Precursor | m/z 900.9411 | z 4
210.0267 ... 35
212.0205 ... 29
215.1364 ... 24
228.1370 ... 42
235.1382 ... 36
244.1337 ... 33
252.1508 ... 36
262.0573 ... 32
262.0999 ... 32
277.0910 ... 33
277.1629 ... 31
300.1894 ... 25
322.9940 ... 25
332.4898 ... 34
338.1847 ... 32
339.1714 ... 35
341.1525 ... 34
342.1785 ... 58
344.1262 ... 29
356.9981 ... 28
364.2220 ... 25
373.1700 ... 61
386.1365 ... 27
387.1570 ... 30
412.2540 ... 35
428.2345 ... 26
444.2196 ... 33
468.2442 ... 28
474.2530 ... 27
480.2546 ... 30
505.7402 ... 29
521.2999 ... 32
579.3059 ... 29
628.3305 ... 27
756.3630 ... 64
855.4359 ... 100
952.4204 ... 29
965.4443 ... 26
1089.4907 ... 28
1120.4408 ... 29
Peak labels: y2+ at 338.1847 | y4+ at 480.2546 | y6+ at 756.3630 | y7+ at 855.4359 | b3+ at 244.1337 | b4+ at 373.1700 | NIN internal at 342.1785 | INAL internal at 412.2540
Peptide call: TAAEVSM[Oxidation]GTEITQTDLDNINALAEQIVEFAAYR
Assignment confidence: possible, 60%
Close rivals: something unlisted (possible, 40%)

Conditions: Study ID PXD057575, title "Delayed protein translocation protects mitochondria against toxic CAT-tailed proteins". The origin of the sample is Saccharomyces cerevisiae. The sample: material: cells; treatment: GFP-Trap pull-down of NS-mtGFP; medium: SLac-Ura with 0.5% galactose; time: 20 h growth; extract: on-bead tryptic digest. Protease used: trypsin. The mass spectrometer was impact II. The peak lists were processed by MaxQuant, which moves fragments of known charge to their 1+ m/z.